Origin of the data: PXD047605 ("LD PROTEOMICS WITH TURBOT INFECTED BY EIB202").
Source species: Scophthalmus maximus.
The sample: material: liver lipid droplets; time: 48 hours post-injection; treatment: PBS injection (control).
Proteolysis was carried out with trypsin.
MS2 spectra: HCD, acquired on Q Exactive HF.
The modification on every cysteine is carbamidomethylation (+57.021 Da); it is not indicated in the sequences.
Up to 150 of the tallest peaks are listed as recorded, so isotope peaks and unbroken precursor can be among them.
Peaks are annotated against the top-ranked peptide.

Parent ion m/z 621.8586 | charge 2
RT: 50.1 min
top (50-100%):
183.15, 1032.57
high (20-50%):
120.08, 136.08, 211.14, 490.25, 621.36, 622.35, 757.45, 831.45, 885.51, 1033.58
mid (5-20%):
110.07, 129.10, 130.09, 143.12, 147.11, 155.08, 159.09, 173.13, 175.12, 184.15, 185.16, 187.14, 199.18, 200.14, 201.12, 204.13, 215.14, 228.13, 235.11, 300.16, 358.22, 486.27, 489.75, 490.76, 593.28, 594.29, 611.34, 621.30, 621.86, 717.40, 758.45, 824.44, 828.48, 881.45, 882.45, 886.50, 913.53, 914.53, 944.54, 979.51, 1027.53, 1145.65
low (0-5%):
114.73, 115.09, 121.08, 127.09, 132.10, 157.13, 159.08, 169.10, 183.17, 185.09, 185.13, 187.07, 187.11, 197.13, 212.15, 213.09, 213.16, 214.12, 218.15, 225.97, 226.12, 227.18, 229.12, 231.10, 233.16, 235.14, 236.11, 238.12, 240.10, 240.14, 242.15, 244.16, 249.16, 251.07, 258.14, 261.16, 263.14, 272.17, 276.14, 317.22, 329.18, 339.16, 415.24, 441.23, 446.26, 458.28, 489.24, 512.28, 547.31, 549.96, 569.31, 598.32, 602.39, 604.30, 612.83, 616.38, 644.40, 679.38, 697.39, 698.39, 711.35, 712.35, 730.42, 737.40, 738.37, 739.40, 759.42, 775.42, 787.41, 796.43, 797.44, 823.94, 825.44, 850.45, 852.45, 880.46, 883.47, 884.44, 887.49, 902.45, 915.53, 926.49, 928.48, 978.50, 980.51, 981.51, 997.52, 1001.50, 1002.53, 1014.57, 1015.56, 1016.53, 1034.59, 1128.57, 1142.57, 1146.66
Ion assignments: {"120.08": "imm F", "121.08": "imm F 13C", "129.10": "y1-H2O", "130.09": "y1-NH3", "147.11": "y1", "169.10": "internal AP", "183.15": "a2", "184.15": "a2 13C", "187.14": "internal LT-CO", "197.13": "internal LT-H2O", "211.14": "b2", "212.15": "b2 13C", "213.09": "internal TE-H2O", "215.14": "internal LT", "226.12": "internal GAP", "231.10": "internal TE", "233.16": "internal IF-CO", "261.16": "internal IF", "276.14": "internal FGA", "300.16": "internal EAV", "317.22": "y3", "358.22": "b3", "415.24": "b4", "441.23": "internal PLTE", "446.26": "y4", "458.28": "a5", "486.27": "b5", "547.31": "y5", "611.34": "internal PLTEAV", "621.86": "precursor²⁺", "757.45": "y7", "758.45": "y7 13C", "828.48": "y8", "885.51": "y9", "926.49": "b9", "979.51": "b10-H2O", "980.51": "b10-H2O 13C", "997.52": "b10", "1014.57": "y10-H2O", "1015.56": "y10-NH3", "1032.57": "y10", "1033.58": "y10 13C", "1034.59": "y10 13C2", "1145.65": "y11", "1146.66": "y11 13C"}
Call: PIFGAPLTEAVK (confidence 0.99)
Molecular formula: C59H95N13O16
Theoretical neutral mass: 1241.7020 Da
Explained intensity: 49%
Bonds covered: 10 of 11
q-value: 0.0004